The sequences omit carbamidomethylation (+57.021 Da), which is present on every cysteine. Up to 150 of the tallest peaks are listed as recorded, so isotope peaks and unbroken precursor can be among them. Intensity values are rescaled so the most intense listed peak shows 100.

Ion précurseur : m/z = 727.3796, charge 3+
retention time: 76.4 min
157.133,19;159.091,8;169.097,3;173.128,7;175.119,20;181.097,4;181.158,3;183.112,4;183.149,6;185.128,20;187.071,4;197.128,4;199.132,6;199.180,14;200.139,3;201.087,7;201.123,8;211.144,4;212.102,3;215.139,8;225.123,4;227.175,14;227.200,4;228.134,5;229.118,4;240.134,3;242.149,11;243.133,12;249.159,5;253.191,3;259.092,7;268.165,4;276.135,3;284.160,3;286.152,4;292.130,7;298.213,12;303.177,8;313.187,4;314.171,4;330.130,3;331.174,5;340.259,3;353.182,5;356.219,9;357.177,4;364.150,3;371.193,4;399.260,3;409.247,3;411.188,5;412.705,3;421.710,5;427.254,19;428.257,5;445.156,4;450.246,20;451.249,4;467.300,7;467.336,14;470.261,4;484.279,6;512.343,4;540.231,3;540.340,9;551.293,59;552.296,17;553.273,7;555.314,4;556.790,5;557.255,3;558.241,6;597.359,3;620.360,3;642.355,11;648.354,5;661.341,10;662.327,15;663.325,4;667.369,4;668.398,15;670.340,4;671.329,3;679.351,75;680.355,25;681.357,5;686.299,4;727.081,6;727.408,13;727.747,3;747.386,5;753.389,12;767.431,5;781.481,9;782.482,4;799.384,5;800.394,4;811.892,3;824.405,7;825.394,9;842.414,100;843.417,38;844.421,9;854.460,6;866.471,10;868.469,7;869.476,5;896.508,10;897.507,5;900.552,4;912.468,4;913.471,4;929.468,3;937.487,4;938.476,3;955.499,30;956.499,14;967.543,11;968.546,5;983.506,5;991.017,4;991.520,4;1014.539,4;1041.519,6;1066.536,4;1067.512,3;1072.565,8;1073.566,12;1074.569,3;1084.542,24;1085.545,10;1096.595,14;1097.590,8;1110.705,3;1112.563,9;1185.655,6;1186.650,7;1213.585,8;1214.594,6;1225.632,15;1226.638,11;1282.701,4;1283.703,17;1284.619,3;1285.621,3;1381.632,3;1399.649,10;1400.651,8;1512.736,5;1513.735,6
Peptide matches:
#1 ALLELQLDAEELYQTFQR, probability 99%
Modifications: none
Precursor mass error: +0.4 ppm
Protein's organism: Drosophila melanogaster
Order not shown by the fragments: A1-L2
Peaks accounted for:
* 157.133 = a2+
* 175.119 = y1+
* 185.128 = b2+
* 187.071 = int. DA
* 199.180 = int. LL-CO
* 201.087 = int. AE
* 201.123 = int. LD-CO
* 215.139 = int. LE-CO
* 225.123 = int. LE-H2O
* 227.175 = int. LL
* 229.118 = int. LD
* 242.149 = int. LQ
* 243.133 = int. LE
* 259.092 = int. EE
* 276.135 = int. FQ
* 286.152 = y2-NH3+
* 292.130 = int. YQ
* 298.213 = b3+
* 303.177 = y2+
* 330.130 = int. AEE
* 331.174 = y5-H2O++
* 353.182 = int. ELQ-H2O
* 356.219 = int. LLE
* 357.177 = int. QLD
* 371.193 = int. ELQ
* 399.260 = a4+
* 409.247 = b4-H2O+
* 412.705 = y6-H2O++
* 421.710 = y6++
* 427.254 = b4+
* 428.257 = b4+ 13C
* 445.156 = int. DAEE
* 450.246 = y3+
* 451.249 = y3+ 13C
* 470.261 = int. LQLD
* 484.279 = int. LELQ
* 512.343 = a5+
* 540.340 = b5+
* 551.293 = y4+
* 552.296 = y4+ 13C
* 661.341 = y5-H2O+
* 662.327 = y5-NH3+
* 663.325 = y5-NH3+ 13C
* 668.398 = b6+
* 679.351 = y5+
* 680.355 = y5+ 13C
* 681.357 = y5+ 13C2
* 781.481 = b7+
* 782.482 = b7+ 13C
* 811.892 = y13-H2O++
* 824.405 = y6-H2O+
* 825.394 = y6-NH3+
* 842.414 = y6+
* 843.417 = y6+ 13C
* 844.421 = y6+ 13C2
* 896.508 = b8+
* 897.507 = b8+ 13C
* 937.487 = y7-H2O+
* 938.476 = y7-NH3+
* 955.499 = y7+
* 956.499 = y7+ 13C
* 967.543 = b9+
* 968.546 = b9+ 13C
* 1066.536 = y8-H2O+
* 1067.512 = y8-NH3+
* 1084.542 = y8+
* 1085.545 = y8+ 13C
* 1096.595 = b10+
* 1097.590 = b10+ 13C
* 1213.585 = y9+
* 1214.594 = y9+ 13C
* 1225.632 = b11+
* 1226.638 = b11+ 13C
* 1284.619 = y10+
* 1285.621 = y10+ 13C
* 1381.632 = y11-H2O+
* 1399.649 = y11+
* 1400.651 = y11+ 13C
* 1512.736 = y12+
* 1513.735 = y12+ 13C

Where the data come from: Species: Drosophila melanogaster. Sample conditions: material: ovary; genotype: transgenic Zucchini-TurboID; treatment: bait: Zucchini-TurboID; extract: streptavidin-enriched biotinylated peptides. Peptides were generated by digestion with trypsin. Setup: Orbitrap Eclipse, HCD.